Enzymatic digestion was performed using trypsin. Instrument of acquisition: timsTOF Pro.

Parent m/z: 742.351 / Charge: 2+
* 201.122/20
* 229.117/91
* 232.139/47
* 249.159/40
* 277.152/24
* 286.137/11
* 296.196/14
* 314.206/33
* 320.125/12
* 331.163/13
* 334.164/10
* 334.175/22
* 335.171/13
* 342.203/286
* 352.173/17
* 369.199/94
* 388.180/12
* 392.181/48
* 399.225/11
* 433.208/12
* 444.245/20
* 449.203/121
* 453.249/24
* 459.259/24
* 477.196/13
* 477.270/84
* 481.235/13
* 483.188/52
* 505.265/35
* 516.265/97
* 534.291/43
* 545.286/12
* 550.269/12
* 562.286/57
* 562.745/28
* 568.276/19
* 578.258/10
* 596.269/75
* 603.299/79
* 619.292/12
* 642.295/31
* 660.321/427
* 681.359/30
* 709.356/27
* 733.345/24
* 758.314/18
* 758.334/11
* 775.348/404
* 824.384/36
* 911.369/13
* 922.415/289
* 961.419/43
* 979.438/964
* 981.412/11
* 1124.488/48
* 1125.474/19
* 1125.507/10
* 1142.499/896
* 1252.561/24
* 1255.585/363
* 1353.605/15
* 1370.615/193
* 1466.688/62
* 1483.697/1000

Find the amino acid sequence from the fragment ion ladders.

The precursor is at m/z 742.351, its charge is 2+, and its neutral mass is 1482.687 Da.

y series, reading in from the C-terminus, initial value water plus a proton (19.018):
y2 232.139: +213.121 = possibly G + R, or N + V
y3 369.199: +137.060 = H
y4 516.265: +147.066 = F
y5 603.299: +87.034 = S
y6 660.321: +57.022 = G
y7 775.348: +115.027 = D
y8 922.415: +147.067 = F
y9 979.438: +57.023 = G
y10 1142.499: +163.061 = Y
y11 1255.585: +113.086 = L/I
y12 1370.615: +115.030 = D
From the last y ion to the whole peptide (MH+): 113.08 = L/I

b ions read from the N-terminal end; the starting point is a proton (1.007):
b2 229.117: +228.110 = possibly D + L/I, or E + V, or M + P
b3 342.203: +113.086 = L/I
b4 505.265: +163.062 = Y
b5 562.286: +57.021 = G
b6 709.356: +147.070 = F
b7 824.384: +115.028 = D
b? 1252.561: +428.177 = an open gap
Last b ion to whole peptide (MH+, less water): 213.12 = possibly G + R, or N + V

What the steps support is LDLYGFDGSFH[213.121 Da]; they leave the rest open. L is written for L/I.

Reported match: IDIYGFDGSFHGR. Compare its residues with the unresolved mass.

- GR: calculated 213.123, observed 213.121
Whole peptide: calculated 1482.689 Da, measured 1482.687.

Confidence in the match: 0.99
Ions assigned: a2 = 201.122, b2 = 229.117, y2 = 232.139, a3 = 314.206, GFD internal = 320.125, IYG internal = 334.175, b3 = 342.203, y3-NH3 = 352.173, y3 = 369.199, y7 2+ = 388.180, DIY internal = 392.181, DIYG internal = 449.203, a4 = 477.270, YGFD internal = 483.188, b4 = 505.265, y4 = 516.265, a5 = 534.291, b5 = 562.286, y10-H2O 2+ = 562.745, y5 = 603.299, y11-H2O 2+ = 619.292, y6 = 660.321, a6 = 681.359, b6 = 709.356, parent-H2O 2+ = 733.345, y7-NH3 = 758.314, y7 = 775.348, b7 = 824.384, y8 = 922.415, y9-H2O = 961.419, y9 = 979.438, y10-H2O = 1124.488, y10-NH3 = 1125.474, y10 = 1142.499, b11 = 1252.561, y11 = 1255.585, y12 = 1370.615, parent = 1483.697